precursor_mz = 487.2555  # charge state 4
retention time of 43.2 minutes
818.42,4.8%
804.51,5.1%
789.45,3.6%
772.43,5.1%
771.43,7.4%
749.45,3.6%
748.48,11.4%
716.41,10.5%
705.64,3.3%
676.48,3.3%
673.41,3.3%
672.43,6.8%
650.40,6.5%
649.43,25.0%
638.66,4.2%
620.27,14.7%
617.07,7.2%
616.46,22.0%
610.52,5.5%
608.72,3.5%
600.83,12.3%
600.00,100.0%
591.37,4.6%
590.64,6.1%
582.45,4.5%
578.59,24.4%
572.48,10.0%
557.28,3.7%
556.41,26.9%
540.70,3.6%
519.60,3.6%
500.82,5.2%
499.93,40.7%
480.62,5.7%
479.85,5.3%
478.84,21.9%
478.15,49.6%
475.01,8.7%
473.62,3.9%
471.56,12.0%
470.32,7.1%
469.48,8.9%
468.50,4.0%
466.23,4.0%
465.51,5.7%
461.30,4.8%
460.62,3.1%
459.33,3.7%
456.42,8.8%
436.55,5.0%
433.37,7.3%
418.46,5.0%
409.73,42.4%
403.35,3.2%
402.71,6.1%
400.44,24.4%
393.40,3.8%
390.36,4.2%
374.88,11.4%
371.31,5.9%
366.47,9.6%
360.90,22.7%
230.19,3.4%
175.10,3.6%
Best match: VNIHGGAVSIGHPIGM(ox)SGAR (confident)
Modified residues: oxidation on M16
Theoretical neutral mass: 1944.9952 Da
Precursor error: -1.2 ppm
Matched intensity: 47%
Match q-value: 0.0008
Organism: Magallana gigas
Measured neutral mass: 1944.993 Da
Peaks accounted for:
m/z 175.10: y1
m/z 390.36: y4
m/z 804.51: y8
m/z 471.56: y9^2
m/z 499.93: y10^2
m/z 556.41: y11^2
m/z 600.00: y12^2
m/z 400.44: y12^3
m/z 616.46: y19^3
m/z 748.48: b8
m/z 374.88: b8^2
m/z 475.01: b10^2
m/z 620.27: b13^2
m/z 578.59: y18^3 or b6
m/z 649.43: b7 or y13^2
m/z 749.45: b8 13C

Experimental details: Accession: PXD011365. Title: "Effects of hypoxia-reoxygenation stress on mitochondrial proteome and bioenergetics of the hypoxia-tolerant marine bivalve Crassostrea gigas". The material is from Magallana gigas. The sample: material: gill mitochondria; extract: phosphoprotein-enriched mitochondrial proteins. Digest: trypsin. The fragmentation method was CID. Fragment m/z values are accurate only to about 0.5.